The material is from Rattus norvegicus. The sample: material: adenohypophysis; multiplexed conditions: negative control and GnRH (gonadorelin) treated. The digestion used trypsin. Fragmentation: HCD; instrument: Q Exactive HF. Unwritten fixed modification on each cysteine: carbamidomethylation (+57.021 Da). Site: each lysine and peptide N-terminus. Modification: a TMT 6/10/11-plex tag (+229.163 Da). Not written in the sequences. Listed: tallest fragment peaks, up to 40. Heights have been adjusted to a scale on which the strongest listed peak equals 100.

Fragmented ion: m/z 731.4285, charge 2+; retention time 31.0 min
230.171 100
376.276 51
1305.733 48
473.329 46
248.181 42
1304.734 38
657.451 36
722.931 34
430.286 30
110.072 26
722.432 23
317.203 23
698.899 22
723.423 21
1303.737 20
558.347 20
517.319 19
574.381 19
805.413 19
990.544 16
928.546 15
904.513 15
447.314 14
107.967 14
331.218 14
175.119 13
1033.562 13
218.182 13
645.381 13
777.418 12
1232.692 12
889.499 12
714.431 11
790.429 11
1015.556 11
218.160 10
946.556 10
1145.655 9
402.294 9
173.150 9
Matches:
  SLQSCPLAK	confident
Formula: C58[13C]8H114N14[15N]2O18S
Precursor error: -0.2 ppm
Matched intensity: 47%
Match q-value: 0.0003
Source protein: Myelin transcription factor 1 (Myt1, A0ABK0LH20)
Position in protein: 109-117
Neutral mass: 1460.842 Da
Ion assignments:
230.171 100 "cleaved tag"
376.276 51 "y1"
1305.733 48 "?"
473.329 46 "?"
248.181 42 "?"
1304.734 38 "?"
657.451 36 "y4"
722.931 34 "p-H2O++ M+1"
430.286 30 "b2"
110.072 26 "?"
722.432 23 "p-H2O++"
317.203 23 "b1"
698.899 22 "?"
723.423 21 "?"
1303.737 20 "?"
558.347 20 "b3"
517.319 19 "?"
574.381 19 "?"
805.413 19 "b5"
990.544 16 "?"
928.546 15 "?"
904.513 15 "y6"
447.314 14 "y2"
107.967 14 "?"
331.218 14 "?"
175.119 13 "?"
1033.562 13 "?"
218.182 13 "?"
645.381 13 "b4"
777.418 12 "a5"
1232.692 12 "?"
889.499 12 "?"
714.431 11 "?"
790.429 11 "?"
1015.556 11 "b7"
218.160 10 "?"
946.556 10 "?"
1145.655 9 "y8"
402.294 9 "a2"
173.150 9 "?"